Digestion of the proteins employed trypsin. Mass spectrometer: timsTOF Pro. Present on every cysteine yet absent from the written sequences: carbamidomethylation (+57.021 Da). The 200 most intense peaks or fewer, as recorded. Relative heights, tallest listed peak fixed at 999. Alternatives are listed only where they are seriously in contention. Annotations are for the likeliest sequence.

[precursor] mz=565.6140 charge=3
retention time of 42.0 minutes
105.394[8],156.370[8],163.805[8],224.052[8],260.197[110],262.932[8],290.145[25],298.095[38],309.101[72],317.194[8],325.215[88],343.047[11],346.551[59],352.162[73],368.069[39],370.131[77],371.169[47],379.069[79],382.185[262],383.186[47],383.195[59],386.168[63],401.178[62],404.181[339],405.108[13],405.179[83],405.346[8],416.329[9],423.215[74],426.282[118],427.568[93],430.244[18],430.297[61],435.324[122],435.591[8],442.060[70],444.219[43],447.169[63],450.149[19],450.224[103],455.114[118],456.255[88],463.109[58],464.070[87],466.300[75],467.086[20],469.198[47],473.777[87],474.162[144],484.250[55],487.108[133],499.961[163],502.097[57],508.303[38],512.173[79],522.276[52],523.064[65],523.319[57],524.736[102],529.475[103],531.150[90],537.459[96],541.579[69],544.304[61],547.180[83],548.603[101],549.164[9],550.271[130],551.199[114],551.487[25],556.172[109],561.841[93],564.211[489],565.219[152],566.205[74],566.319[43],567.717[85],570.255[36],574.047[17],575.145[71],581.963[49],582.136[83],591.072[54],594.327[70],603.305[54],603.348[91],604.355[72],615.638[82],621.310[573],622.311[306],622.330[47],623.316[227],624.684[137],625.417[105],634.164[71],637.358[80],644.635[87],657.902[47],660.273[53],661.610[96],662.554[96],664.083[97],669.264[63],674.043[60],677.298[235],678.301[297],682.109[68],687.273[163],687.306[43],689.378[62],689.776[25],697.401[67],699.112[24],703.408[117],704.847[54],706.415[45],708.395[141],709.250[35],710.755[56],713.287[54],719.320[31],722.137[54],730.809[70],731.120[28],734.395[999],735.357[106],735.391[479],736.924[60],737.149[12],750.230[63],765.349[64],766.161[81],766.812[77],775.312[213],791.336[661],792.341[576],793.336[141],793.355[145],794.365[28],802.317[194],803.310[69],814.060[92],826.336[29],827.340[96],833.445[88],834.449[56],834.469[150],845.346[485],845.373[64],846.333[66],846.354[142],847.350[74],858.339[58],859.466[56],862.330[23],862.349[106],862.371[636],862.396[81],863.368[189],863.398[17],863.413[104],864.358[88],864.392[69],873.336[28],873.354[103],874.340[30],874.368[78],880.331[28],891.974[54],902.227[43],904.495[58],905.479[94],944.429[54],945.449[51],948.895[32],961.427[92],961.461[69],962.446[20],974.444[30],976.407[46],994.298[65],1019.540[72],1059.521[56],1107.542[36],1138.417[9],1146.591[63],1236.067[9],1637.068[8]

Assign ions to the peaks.
404.181	y3
677.298	y5
791.336	y6
862.371	y7
961.461	y8
382.185	b3
550.271	b5
621.310	b6
734.395	b7
833.445	b8
904.495	b9
386.168	y3-H2O
547.180	y4-NH3
660.273	y5-NH3
845.346	y7-NH3
944.429	y8-NH3
603.305	b6-H2O
522.276	a5
371.169	internal MPAA
523.319	internal PAALVA
383.186	b3 M+1
622.311	b6 M+1
623.316	b6 M+2
792.341	y6 M+1
834.449	b8 M+1
846.354	y7-NH3 M+1
847.350	y7-NH3 M+2
863.368	y7 M+1

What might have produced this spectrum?
IHMPAALVANLCDNR [99%]

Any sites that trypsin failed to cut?
No site was missed.

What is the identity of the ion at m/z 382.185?
The annotation at m/z 382.185 is b3, which stands for the first 3 residues (IHM), charge 1+.

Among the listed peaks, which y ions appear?
y3, y5, y6, y7 and y8.